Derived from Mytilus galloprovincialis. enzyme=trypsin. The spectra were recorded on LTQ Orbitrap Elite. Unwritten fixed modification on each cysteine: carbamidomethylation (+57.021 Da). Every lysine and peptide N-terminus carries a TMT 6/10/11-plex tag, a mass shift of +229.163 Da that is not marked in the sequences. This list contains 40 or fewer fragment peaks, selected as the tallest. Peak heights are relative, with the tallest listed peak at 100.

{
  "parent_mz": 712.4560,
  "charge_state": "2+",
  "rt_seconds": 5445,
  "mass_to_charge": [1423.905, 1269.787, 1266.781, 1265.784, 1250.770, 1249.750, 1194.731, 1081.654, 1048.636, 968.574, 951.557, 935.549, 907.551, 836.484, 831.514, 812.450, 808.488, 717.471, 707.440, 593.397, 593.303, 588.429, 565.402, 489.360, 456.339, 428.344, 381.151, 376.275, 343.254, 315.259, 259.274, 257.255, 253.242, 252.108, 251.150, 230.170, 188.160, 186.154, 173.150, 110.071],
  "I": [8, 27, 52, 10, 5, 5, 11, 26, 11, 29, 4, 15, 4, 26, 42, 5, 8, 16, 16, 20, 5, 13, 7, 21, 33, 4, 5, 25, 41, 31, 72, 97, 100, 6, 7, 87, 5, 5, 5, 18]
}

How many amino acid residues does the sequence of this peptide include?
The peptide is 8 residues long.

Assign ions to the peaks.
| m/z | ion |
|---|---|
| 110.071 | Imm-H |
| 230.170 | intact tag |
| 251.150 | internal LH |
| 252.108 | internal HN |
| 315.259 | a1 |
| 343.254 | b1 |
| 376.275 | y1 |
| 381.151 | internal HNE |
| 428.344 | a2 |
| 456.339 | b2 |
| 489.360 | y2 |
| 565.402 | a3 |
| 588.429 | y3 |
| 593.397 | b3 |
| 707.440 | b4 |
| 717.471 | y4 |
| 808.488 | a5 |
| 831.514 | y5 |
| 836.484 | b5 |
| 907.551 | a6 |
| 935.549 | b6 |
| 968.574 | y6 |
| 1048.636 | b7 |
| 1081.654 | y7 |
| 1423.905 | p |

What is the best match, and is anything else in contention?
ILHNEVLK 0.99

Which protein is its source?
WSC domain-containing protein (MGAL_10B078032, A0A8B6CJD5), residues 359 to 366; number of other genes with the same peptide: 2.

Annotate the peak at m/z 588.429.
m/z 588.429 is assigned as y3, that is, the last 3 residues (VLK), charge 1+.

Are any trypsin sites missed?
None.